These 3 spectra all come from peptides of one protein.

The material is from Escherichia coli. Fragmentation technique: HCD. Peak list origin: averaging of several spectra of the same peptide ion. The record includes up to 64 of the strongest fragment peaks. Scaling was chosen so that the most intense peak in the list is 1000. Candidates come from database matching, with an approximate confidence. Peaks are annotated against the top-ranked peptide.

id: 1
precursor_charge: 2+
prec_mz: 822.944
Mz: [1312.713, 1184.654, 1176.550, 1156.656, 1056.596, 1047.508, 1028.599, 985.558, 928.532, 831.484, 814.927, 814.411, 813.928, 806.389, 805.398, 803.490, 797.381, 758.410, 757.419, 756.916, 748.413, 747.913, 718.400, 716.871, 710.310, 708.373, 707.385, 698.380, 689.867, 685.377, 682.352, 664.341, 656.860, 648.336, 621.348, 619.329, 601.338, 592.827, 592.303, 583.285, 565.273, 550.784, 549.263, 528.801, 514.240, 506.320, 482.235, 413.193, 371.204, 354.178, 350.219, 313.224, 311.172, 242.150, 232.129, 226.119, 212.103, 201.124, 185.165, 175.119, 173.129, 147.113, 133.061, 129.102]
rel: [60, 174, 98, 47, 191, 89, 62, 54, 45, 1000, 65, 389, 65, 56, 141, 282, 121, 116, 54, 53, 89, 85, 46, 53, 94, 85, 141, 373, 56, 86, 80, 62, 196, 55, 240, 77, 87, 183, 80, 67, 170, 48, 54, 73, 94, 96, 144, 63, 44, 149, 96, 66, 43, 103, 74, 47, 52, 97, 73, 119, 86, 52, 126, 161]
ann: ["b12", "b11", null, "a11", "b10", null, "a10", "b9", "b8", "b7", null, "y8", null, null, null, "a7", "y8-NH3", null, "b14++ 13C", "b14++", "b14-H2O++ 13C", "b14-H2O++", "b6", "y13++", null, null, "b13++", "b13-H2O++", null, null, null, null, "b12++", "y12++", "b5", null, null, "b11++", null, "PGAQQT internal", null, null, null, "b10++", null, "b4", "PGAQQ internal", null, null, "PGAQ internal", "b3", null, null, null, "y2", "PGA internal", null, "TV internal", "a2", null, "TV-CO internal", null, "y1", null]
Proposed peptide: LVHRDPLPGAQQTVN
Estimated confidence: 99%

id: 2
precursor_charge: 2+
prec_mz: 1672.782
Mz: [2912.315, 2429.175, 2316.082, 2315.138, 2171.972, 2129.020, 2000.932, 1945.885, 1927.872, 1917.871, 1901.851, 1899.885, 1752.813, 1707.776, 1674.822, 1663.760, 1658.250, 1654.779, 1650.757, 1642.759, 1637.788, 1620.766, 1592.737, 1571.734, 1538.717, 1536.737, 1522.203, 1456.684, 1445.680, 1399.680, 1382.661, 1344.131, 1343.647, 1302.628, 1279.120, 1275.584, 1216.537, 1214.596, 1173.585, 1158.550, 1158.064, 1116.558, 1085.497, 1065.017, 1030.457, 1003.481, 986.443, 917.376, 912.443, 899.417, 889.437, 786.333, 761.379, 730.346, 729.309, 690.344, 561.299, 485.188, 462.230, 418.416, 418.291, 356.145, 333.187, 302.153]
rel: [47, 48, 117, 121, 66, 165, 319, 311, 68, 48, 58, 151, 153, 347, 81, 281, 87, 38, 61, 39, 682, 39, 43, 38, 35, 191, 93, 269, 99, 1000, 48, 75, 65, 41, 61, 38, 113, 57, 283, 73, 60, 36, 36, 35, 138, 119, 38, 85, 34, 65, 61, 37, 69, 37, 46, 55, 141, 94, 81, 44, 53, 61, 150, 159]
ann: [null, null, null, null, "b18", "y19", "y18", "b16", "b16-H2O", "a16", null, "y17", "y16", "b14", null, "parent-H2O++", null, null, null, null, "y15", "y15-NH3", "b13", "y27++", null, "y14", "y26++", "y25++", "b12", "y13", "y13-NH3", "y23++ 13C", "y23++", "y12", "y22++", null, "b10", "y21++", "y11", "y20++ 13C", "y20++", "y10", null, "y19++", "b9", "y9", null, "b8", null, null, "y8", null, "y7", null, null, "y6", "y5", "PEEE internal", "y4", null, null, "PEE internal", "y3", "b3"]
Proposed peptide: MAVMPEEELWKTFDTHPEGLNQAEVESAR
Estimated confidence: 99%

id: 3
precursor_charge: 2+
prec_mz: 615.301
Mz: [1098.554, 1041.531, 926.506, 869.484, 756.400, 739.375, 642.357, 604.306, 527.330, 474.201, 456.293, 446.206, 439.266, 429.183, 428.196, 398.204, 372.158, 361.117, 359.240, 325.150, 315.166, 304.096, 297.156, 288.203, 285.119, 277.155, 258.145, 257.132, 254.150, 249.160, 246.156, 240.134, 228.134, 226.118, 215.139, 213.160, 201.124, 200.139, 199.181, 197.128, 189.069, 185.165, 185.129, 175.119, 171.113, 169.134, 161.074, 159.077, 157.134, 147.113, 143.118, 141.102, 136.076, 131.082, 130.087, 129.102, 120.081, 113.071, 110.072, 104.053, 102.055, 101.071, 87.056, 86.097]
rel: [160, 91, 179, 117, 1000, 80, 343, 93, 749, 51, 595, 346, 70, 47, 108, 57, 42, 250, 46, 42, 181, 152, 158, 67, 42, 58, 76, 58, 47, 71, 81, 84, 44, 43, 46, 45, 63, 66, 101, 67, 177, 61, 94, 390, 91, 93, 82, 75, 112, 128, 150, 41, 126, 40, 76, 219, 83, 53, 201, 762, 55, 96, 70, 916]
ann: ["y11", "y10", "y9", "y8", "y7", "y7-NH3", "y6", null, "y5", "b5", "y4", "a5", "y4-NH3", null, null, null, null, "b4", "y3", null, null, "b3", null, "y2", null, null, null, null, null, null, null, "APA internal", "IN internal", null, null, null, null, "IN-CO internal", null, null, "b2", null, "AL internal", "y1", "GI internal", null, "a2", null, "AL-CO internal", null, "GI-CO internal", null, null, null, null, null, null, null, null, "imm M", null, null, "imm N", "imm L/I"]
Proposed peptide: MGDGINDAPALR
Estimated confidence: 99%

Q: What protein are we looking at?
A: Magnesium-transporting ATPase, P-type 1 (mgtA, P0ABB8).

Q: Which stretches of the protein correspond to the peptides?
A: LVHRDPLPGAQQTVN (17-31), MAVMPEEELWKTFDTHPEGLNQAEVESAR (45-73), MGDGINDAPALR (639-650).

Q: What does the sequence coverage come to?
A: 6% of the protein: 56 of 898 residues.